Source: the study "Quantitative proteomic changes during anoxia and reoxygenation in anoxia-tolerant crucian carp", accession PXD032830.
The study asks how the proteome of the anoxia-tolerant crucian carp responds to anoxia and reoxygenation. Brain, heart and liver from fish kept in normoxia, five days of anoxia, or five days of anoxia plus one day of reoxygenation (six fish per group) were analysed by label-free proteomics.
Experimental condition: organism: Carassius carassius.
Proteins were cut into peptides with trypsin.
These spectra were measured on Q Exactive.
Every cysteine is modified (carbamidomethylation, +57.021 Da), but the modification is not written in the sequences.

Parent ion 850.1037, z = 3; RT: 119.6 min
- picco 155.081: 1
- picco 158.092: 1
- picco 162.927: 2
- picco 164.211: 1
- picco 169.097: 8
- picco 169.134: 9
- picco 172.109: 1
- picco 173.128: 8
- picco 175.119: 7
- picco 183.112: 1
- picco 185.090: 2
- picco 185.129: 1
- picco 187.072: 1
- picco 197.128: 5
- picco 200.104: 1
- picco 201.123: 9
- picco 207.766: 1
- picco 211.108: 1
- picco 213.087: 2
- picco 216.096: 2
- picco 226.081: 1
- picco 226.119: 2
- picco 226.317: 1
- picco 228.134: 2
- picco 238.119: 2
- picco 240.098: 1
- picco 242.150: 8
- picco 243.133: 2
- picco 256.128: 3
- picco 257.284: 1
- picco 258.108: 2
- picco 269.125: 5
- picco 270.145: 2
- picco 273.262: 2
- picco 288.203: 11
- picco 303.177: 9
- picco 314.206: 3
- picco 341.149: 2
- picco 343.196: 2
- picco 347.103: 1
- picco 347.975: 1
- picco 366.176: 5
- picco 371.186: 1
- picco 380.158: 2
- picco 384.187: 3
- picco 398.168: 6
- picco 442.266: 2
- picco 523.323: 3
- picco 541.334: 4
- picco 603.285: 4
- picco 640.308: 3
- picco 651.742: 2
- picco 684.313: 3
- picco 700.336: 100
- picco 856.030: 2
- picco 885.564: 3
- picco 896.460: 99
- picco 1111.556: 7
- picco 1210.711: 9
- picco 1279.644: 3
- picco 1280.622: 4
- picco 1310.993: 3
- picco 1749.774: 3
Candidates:
#1 SLLQVLEQAGETPASQPVPGNEQR	0.90
Mods: none; Calculated monoisotopic mass: 2547.2929 Da; Error: -1.4 ppm; Share of listed intensity explained: 82%; Cleavages seen: 11 of 23; Precursor neutral mass: 2547.289 Da; Residues the ladder does not order: S1-L2, L6-T12, P13-A14, S15-Q16, P17-V18, G20-E22
Peak annotations: 155.081 internal-PG | 158.092 y1-NH3 | 169.097 internal-PA | 169.134 internal-PV-CO | 172.109 internal-QA-CO | 173.128 a2 | 175.119 y1 | 183.112 b2-H2O | 187.072 internal-GE | 197.128 internal-PV | 200.104 internal-QA | 201.123 b2 | 216.096 internal-SQ | 226.119 internal-QP | 228.134 internal-QV | 238.119 internal-PAS-H2O | 240.098 internal-EQ-H2O | 242.150 internal-LQ | 243.133 internal-LE | 256.128 internal-PAS | 258.108 internal-EQ | 269.125 internal-PGN | 270.145 internal-TPA | 303.177 y2 | 314.206 b3 | 384.187 internal-PASQ | 398.168 internal-PGNE | 442.266 b4 | 523.323 b5-H2O | 541.334 b5 | 603.285 y5 | 700.336 y6 | 896.460 y8 | 1111.556 y10 | 1279.644 y12